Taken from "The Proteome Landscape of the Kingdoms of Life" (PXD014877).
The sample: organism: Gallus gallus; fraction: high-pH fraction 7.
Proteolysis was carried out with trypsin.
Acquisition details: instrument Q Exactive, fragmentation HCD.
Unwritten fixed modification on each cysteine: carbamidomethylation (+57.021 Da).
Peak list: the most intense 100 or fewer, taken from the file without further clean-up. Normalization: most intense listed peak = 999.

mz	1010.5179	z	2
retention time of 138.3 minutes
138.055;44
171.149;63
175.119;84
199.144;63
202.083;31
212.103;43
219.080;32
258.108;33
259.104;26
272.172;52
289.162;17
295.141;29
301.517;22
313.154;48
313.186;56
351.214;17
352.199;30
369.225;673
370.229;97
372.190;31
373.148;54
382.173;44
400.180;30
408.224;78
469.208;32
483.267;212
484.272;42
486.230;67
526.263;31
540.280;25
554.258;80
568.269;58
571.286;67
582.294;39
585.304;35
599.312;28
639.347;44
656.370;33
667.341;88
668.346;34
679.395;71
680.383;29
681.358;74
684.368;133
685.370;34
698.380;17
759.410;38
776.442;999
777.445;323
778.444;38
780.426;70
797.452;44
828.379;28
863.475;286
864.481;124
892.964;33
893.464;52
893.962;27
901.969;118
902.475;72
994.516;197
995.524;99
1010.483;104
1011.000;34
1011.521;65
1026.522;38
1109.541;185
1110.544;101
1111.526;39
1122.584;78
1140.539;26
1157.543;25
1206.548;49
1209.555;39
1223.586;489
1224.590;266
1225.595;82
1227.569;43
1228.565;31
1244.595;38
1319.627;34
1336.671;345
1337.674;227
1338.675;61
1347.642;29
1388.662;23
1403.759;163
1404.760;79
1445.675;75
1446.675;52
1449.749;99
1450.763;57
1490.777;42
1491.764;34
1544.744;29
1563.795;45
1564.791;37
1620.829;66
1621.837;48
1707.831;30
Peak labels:
y1 +R 175.119
y2 +P 272.172
y3 +P 369.225
y4 +N 483.267
y6 +PV 679.395
y7 +P 776.442
y8 +S 863.475
y9 +M 994.516
y10 +D 1109.541
y11 +N 1223.586
y12 +L 1336.671
y13 +L 1449.749
y14 +N 1563.795
y15 +G 1620.829
b2 +VV 199.144
b3 +N 313.186
b6 +SGN 571.286
b7 +L 684.368
b8 +L 797.452
b10 +ND 1026.522
b12 +MS 1244.595
y3-H2O 351.214
y3-NH3 352.199
y7-NH3 759.410
y11-NH3 1206.548
b6-NH3 554.258
b7-NH3 667.341
b8-NH3 780.426
b11-NH3 1140.539
b12-NH3 1227.569
a2 171.149
a7 656.370
NS internal 202.083
NP internal 212.103
MS internal 219.080
NSG internal 259.104
SGNL internal 372.190
NSGN internal 373.148
PPVN internal 408.224
y3 isotope 370.229
y4 isotope 484.272
b7-NH3 isotope 668.346
b7 isotope 685.370
y7 isotope 777.445
y7 2nd isotope 778.444
y8 isotope 864.481
y9 isotope 995.524
y10 isotope 1110.544
y11 isotope 1224.590
y11 2nd isotope 1225.595
b12-NH3 isotope 1228.565
y12 isotope 1337.674
y12 2nd isotope 1338.675
y13 isotope 1450.763
y14 isotope 1564.791
y15 isotope 1621.837
Interpretation: VVNSGNLLNDMSPPVNPPR
Confidence: very high, 99%
Chemical formula: C86H142N26O28S
Theoretical neutral mass: 2019.0208 Da
Share of listed intensity explained: 77%
Observed mass: 2019.021 Da
Residues whose order the peaks leave open: P14-V15